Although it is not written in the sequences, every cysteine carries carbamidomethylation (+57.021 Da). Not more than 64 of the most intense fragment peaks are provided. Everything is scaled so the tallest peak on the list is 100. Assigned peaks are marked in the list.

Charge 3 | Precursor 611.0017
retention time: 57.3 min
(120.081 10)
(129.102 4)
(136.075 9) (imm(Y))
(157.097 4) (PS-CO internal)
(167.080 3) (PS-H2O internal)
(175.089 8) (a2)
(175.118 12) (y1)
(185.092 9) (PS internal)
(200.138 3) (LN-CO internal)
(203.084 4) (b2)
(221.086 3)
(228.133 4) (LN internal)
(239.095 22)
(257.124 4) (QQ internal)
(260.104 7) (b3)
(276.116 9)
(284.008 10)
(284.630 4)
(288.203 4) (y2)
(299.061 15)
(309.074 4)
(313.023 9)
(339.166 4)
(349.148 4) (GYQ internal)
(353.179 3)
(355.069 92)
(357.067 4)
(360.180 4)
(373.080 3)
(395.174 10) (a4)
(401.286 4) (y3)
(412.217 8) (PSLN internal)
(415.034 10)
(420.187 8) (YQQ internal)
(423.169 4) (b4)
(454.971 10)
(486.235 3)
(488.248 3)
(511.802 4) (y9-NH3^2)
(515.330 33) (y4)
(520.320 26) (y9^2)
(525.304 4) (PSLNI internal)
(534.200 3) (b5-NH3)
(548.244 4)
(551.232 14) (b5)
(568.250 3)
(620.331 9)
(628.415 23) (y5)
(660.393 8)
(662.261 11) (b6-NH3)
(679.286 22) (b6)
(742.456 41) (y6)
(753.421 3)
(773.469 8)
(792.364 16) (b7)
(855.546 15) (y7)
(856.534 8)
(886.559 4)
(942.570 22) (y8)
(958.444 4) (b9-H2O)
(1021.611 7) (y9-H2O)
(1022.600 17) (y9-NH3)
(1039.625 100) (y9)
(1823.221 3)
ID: MAGYQQLPSLNINLLR [high]
Monoisotopic mass: 1829.9822 Da | Bond coverage: 14 of 15 | Protein: Trafficking protein particle complex subunit 11 (TRAPPC11, Q7Z392) | Position in protein: 1084-1099 | Taxon: Homo sapiens | Precursor neutral mass: 1829.983 Da

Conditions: The sample was taken from Homo sapiens. Fragmentation type: HCD.